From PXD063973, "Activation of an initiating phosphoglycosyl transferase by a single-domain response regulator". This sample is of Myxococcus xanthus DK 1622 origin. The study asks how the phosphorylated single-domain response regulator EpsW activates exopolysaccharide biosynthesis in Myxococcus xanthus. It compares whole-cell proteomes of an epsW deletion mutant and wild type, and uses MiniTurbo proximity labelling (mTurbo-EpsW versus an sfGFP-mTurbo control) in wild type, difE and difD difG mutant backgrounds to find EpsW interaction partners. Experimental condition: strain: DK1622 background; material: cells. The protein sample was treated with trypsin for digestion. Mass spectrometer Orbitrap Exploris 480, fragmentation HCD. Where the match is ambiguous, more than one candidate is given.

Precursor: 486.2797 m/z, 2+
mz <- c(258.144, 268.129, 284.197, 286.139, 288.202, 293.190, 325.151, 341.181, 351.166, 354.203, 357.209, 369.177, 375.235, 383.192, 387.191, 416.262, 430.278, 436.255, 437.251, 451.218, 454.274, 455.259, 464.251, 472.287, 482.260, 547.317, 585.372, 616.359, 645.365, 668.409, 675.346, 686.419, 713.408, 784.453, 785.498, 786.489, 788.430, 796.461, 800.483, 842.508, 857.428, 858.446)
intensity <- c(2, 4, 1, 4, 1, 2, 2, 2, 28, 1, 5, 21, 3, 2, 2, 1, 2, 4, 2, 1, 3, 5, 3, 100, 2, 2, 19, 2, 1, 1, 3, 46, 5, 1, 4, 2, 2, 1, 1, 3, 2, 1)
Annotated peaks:
ion	m/z
a3	258.144
b3-H2O	268.129
b3	286.139
y2	288.202
y5++	293.190
b4-H2O	369.177
y3	375.235
b4	387.191
y4-H2O	454.274
y4-NH3	455.259
y4	472.287
b5-H2O	482.260
y5	585.372
y6-H2O	668.409
y6	686.419
y7	785.498
y8	842.508
Putative peptide: EGVTLPSLR, probability 0.99
Modifications: none | Formula: C42H74N12O14 | Calculated monoisotopic mass: 970.5447 Da | Intensity explained: 74% | Cleavages seen: 7 of 8 | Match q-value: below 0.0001 | Protein: Polyketide synthase type I (MXAN_4529, Q1D3S6) | Residues: 850-858 | Organism: Myxococcus xanthus | Residues whose order the peaks leave open: L8-R9